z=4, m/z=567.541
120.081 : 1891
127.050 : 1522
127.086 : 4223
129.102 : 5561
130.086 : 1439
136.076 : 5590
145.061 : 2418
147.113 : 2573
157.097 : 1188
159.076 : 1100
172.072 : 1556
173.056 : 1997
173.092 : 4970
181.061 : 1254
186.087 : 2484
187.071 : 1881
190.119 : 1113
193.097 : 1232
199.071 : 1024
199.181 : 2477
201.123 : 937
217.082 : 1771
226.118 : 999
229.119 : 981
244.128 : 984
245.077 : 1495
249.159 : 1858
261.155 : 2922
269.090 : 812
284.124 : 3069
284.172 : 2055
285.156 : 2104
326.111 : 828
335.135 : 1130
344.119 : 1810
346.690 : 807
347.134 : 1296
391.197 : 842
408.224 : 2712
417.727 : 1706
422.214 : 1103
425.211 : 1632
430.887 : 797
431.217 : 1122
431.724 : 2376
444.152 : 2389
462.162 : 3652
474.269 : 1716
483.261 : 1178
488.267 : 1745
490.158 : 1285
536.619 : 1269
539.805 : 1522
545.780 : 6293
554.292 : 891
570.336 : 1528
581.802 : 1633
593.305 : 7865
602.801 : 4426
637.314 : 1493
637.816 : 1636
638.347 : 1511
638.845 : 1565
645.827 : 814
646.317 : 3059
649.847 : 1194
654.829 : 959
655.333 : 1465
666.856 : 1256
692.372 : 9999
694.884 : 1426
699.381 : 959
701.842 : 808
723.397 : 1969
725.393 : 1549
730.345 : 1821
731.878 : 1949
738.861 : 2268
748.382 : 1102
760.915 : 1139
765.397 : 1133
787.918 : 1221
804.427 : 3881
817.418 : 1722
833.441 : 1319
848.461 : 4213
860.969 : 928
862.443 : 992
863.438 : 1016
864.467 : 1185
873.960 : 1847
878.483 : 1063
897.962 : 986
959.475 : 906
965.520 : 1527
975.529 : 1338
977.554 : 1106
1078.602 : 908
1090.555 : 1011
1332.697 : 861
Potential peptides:
- [Carbamidomethyl]-RKLDEYLDNSQGVVGQFNK | speculative
- RK[Carbamidomethyl]LDEYLDNSQGVVGQFNK | speculative
- RKLD[Carbamidomethyl]EYLDNSQGVVGQFNK | speculative
Observed mass: 2266.135 Da
Assignments, taking the likeliest candidate: imm(F) 120.081; y1-H2O 129.102; y1-NH3 130.086; imm(Y) 136.076; y1 147.113; y2-NH3 244.128; y2 261.155; int QGV 285.156; y6²⁺ 346.690; y3-NH3 391.197; y3 408.224; b10³⁺ 431.217; b6²⁺ 431.724; b7²⁺ 488.267; b8²⁺ 545.780; b4 570.336; y5 593.305; b9²⁺ 602.801; b10-H2O²⁺ 637.314; b10-H2O²⁺ M+1 637.816; b10²⁺ 646.317; y6 692.372; b5 699.381; b12-NH3²⁺ 730.345; b12²⁺ 738.861; y8 848.461; b6 862.443; b7 975.529; b8 1090.555

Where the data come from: The proteins were cleaved with trypsin. Instrument: Orbitrap Exploris 480, HCD.